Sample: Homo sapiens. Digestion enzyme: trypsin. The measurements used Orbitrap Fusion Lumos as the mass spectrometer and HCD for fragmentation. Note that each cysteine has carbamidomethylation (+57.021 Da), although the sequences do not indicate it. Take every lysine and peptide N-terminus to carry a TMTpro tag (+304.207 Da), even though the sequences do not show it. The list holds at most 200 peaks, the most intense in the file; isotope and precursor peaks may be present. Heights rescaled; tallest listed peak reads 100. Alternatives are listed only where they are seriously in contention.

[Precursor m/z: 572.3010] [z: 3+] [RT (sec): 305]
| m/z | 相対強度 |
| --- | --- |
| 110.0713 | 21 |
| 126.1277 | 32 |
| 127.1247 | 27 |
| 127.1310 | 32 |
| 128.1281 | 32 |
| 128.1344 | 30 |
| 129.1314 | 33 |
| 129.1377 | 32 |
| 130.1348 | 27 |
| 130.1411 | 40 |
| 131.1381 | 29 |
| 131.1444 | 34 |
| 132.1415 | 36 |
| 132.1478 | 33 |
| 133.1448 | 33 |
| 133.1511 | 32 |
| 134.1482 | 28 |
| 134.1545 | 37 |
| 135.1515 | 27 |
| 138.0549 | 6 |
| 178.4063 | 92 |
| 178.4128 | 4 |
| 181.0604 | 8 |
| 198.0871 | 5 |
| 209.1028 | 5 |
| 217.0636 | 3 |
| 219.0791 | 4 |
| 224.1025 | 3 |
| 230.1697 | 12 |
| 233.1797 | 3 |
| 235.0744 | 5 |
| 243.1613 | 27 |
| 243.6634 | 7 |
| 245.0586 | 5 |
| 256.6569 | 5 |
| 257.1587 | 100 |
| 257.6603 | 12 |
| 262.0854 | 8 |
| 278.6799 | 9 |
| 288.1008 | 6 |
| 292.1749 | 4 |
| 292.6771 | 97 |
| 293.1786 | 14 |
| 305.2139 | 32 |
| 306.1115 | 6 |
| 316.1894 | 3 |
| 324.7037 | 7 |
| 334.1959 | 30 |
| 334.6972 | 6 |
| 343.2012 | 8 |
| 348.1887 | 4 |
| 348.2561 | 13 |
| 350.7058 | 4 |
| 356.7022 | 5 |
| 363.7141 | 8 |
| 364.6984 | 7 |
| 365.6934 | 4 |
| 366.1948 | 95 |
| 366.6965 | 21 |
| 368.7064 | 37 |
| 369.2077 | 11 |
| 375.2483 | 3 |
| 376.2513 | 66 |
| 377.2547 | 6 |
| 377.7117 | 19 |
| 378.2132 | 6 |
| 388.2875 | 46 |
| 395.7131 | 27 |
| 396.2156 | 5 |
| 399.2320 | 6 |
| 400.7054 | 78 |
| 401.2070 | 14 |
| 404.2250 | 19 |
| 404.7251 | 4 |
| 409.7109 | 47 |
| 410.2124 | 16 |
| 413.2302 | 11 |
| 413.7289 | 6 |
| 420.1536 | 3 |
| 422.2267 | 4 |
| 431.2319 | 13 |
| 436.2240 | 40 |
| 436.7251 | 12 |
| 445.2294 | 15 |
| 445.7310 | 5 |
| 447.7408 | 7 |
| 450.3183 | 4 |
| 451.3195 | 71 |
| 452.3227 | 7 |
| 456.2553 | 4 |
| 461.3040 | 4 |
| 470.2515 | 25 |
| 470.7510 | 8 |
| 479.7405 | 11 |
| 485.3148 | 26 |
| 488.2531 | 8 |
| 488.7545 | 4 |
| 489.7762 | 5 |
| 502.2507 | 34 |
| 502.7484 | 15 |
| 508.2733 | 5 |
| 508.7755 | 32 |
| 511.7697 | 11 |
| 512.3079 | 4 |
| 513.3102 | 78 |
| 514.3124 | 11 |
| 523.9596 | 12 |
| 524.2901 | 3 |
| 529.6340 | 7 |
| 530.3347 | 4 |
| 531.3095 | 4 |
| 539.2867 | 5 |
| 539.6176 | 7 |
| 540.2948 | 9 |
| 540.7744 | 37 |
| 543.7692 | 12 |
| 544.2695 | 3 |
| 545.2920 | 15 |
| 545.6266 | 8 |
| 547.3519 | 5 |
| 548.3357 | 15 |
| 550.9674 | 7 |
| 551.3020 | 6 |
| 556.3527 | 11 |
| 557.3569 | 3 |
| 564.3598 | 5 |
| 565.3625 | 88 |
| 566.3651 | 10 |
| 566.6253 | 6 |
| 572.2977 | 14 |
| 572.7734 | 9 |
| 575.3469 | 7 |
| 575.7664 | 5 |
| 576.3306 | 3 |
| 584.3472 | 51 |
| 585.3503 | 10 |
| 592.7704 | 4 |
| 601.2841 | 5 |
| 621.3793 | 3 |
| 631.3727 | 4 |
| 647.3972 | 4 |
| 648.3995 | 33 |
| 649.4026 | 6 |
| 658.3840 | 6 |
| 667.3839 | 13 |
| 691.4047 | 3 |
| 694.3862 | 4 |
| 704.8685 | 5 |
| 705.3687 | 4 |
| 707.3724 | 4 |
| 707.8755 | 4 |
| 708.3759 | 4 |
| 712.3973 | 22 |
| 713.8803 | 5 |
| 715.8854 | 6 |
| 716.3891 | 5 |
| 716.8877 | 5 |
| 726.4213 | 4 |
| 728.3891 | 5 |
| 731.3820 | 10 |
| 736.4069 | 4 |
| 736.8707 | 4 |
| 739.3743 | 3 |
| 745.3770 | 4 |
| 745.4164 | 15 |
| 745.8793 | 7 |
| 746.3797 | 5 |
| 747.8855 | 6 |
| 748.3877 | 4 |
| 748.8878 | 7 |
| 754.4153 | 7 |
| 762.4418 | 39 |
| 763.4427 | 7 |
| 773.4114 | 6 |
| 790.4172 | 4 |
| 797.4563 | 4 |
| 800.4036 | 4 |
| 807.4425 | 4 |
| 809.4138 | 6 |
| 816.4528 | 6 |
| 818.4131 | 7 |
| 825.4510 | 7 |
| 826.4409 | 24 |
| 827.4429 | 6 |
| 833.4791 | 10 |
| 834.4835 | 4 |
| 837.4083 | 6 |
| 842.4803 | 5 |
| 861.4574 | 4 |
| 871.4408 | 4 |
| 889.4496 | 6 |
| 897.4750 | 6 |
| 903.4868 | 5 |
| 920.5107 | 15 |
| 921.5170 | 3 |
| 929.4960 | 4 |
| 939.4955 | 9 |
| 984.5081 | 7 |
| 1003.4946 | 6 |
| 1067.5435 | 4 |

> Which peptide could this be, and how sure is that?
AHAM[Oxidation]SANM[Oxidation]NK
Probability: 0.99

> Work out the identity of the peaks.
451.3195  y1
565.3625  y2
712.3973  y3
356.7022  y3^2
826.4409  y4
897.4750  y5
984.5081  y6
376.2513  b1
513.3102  b2
257.1587  b2^2
584.3472  b3
292.6771  b3^2
731.3820  b4
366.1948  b4^2
818.4131  b5
409.7109  b5^2
889.4496  b6
445.2294  b6^2
1003.4946  b7
502.2507  b7^2
575.7664  b8^2
547.3519  y2-H2O
548.3357  y2-NH3
648.3995  y3-CH4SO
694.3862  y3-H2O
324.7037  y3-CH4SO^2
348.1887  y3-NH3^2
762.4418  y4-CH4SO
809.4138  y4-NH3
833.4791  y5-CH4SO
920.5107  y6-CH4SO
1067.5435  y7-CH4SO
667.3839  b4-CH4SO
754.4153  b5-CH4SO
800.4036  b5-H2O
400.7054  b5-H2O^2
825.4510  b6-CH4SO
871.4408  b6-H2O
436.2240  b6-H2O^2
939.4955  b7-CH4SO
348.2561  a1
485.3148  a2
556.3527  a3
790.4172  a5
861.4574  a6
550.9674  p-CH4SO^3
566.6253  p-NH3^3
572.2977  p^3
209.1028  HA internal
217.0636  M[Oxidation]S-H2O internal
219.0791  AM[Oxidation] internal
235.0744  M[Oxidation]S internal
262.0854  NM[Oxidation] internal
288.1008  AM[Oxidation]S-H2O internal
306.1115  AM[Oxidation]S internal
420.1536  M[Oxidation]SAN internal
110.0713  Imm-H
305.2139  whole tag
126.1277  reporter ion
127.1247  reporter ion
127.1310  reporter ion
128.1281  reporter ion
128.1344  reporter ion
129.1314  reporter ion
129.1377  reporter ion
130.1348  reporter ion
130.1411  reporter ion
131.1381  reporter ion
131.1444  reporter ion
132.1415  reporter ion
132.1478  reporter ion
133.1448  reporter ion
133.1511  reporter ion
134.1482  reporter ion
134.1545  reporter ion
135.1515  reporter ion
257.6603  b2^2 iso1
293.1786  b3^2 iso1
366.6965  b4^2 iso1
377.2547  b1 iso1
401.2070  b5-H2O^2 iso1
410.2124  b5^2 iso1
436.7251  b6-H2O^2 iso1
445.7310  b6^2 iso1
452.3227  y1 iso1
502.7484  b7^2 iso1
514.3124  b2 iso1
551.3020  p-CH4SO^3 iso1
557.3569  a3 iso1
566.3651  y2 iso1
585.3503  b3 iso1
649.4026  y3-CH4SO iso1
763.4427  y4-CH4SO iso1
827.4429  y4 iso1
834.4835  y5-CH4SO iso1
921.5170  y6-CH4SO iso1

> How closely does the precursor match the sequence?
Computed m/z 572.3002, giving +1.4 ppm error.